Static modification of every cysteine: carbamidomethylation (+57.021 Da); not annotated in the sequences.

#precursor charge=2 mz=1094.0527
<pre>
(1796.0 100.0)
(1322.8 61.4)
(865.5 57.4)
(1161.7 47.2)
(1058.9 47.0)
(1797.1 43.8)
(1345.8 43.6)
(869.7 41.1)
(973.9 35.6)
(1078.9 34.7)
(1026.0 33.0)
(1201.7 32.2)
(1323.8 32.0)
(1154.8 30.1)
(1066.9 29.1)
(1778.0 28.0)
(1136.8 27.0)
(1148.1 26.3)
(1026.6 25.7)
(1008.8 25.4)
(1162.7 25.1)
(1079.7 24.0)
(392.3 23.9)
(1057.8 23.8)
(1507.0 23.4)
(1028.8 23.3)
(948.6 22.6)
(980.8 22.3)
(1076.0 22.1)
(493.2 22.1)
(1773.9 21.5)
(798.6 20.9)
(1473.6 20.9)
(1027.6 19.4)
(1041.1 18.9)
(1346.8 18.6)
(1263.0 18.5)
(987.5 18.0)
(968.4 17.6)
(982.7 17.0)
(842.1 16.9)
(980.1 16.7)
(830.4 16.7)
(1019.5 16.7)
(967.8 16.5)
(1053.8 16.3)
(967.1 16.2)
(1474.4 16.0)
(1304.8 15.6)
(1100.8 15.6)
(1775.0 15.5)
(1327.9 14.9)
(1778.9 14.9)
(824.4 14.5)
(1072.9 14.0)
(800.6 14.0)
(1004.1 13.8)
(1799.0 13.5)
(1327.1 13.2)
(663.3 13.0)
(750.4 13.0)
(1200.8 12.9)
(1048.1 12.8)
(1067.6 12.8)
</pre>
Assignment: EVGKPALEAMAGPAPSSTTPYI (90%)
Molecular formula: C97H155N23O32S | Mass error: -0.9 ppm | Share of listed intensity explained: 43% | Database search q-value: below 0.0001 | Protein match: Microcompartment protein PduB (pduB, A0A0U3E083) | Protein positions: 240-261 | Taxon: Eubacterium limosum | Order not shown by the fragments: E1-V2, G3-K4, P5-E8, A9-M10, A11-G12, P13-A14, P15-S16, S17-T19, P20-Y21
Ions assigned:
  392.3 y3+
  865.5 y8+
  1161.7 y12+
  1773.9 y18+
  980.1 y20++
  824.4 b8+
  1026.6 b10+
  1154.8 b12+
  1322.8 b14+
  1507.0 b16+
  1796.0 b19+
  1028.8 b21++
  750.4 y7-H2O+
  1136.8 b12-H2O+
  1304.8 b14-H2O+
  1778.0 b19-H2O+
  1027.6 b10+ 13C
  1162.7 y12+ 13C
  1323.8 b14+ 13C
  1775.0 y18+ 13C
  1778.9 b19-H2O+ 13C
  1797.1 b19+ 13C

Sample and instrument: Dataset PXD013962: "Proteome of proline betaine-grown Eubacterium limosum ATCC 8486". Sampled organism(s): Eubacterium limosum. Proteins were subjected to digestion with trypsin. Instrument for these spectra: Orbitrap Fusion. The fragment scans are low resolution (about ±0.5 m/z).